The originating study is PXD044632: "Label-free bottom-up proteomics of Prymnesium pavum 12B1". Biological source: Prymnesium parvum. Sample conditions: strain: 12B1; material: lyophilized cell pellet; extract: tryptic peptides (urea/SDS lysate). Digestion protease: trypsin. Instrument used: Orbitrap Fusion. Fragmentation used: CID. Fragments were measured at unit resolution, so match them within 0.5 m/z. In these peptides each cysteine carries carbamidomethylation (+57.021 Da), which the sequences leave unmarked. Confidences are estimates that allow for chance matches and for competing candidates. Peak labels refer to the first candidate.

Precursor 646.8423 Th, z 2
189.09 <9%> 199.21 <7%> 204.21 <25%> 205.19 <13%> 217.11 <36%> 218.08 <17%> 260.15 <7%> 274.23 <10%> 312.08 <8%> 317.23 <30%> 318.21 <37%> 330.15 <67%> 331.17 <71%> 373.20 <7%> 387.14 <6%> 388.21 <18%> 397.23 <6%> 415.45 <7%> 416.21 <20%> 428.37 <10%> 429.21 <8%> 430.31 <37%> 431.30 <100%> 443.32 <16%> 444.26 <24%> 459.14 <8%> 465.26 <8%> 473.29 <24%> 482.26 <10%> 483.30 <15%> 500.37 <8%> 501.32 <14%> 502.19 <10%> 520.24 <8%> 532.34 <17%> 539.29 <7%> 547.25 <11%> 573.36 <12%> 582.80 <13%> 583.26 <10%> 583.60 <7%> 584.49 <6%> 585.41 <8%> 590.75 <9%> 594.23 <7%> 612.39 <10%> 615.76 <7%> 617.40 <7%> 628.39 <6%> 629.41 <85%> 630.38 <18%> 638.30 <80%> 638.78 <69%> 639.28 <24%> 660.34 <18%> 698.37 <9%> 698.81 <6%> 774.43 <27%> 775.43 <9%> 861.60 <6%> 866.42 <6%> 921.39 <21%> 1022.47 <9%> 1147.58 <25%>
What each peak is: 260.15 = y2 +LK, 331.17 = y3 +A, 428.37 = y4 +P, 217.11 = b2 +ES, 199.21 = b2-18, 189.09 = a2, 638.30 = precursor-18(2+), 638.78 = precursor-17(2+)
Ranking:
1) ESSEYLRPALK (confidence 80%)